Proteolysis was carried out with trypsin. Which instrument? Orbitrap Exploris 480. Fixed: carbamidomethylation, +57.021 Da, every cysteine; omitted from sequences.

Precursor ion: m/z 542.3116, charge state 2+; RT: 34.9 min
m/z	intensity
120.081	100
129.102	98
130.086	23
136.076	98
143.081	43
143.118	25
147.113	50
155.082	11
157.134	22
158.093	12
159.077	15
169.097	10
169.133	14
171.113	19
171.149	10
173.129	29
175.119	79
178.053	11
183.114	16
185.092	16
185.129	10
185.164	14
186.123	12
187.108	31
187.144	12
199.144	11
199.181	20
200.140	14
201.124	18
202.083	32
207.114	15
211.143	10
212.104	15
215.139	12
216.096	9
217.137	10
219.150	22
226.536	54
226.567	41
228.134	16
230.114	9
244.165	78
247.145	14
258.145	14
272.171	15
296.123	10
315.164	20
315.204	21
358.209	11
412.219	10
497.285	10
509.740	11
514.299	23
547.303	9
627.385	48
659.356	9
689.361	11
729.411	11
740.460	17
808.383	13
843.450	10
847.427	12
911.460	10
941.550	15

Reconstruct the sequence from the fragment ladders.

Precursor (2+) at m/z 542.3116: neutral mass 1082.609 Da.

y series, C-terminal end first, starting from the mass of water plus a proton (19.018):
y1 147.113: +128.095 = K
y2 244.165: +97.052 = P
y3 315.204: +71.039 = A
y5 514.299: +199.095 = a gap that fits A + Q (order open)
y6 627.385: +113.086 = L/I
y7 740.460: +113.075 = L/I
y9 941.550: +201.090 = a gap that fits N + S (order open)
End of the y ladder to MH+: 142.07 = a gap consistent with A + A

b ladder, read from the N-terminal end, beginning with a proton (1.007):
b2 143.081: +142.074 = a gap consistent with A + A
b3 230.114: +87.033 = S

Between the cleavages of b 230.114 and y 740.460, by the precursor mass: 114.05 = N

Putting the steps together: [142.074 Da]SNLL[199.095 Da]APK. This is not a full sequence. Read L as L or I.

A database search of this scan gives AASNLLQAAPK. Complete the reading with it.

142.074 Da is AA, whose residues add up to 142.074.
199.095 Da is QA, whose residues add up to 199.096.
The whole peptide comes to 1082.608 Da, against 1082.609 measured.

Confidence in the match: 99%
Peak annotations: y1 = 147.113; y2 = 244.165; y3 = 315.204; y5 = 514.299; y6 = 627.385; y7 = 740.460; y9 = 941.550; b2 = 143.081; b3 = 230.114; y1-H2O = 129.102; y1-NH3 = 130.086; b3-H2O = 212.104; int(SNL) = 315.164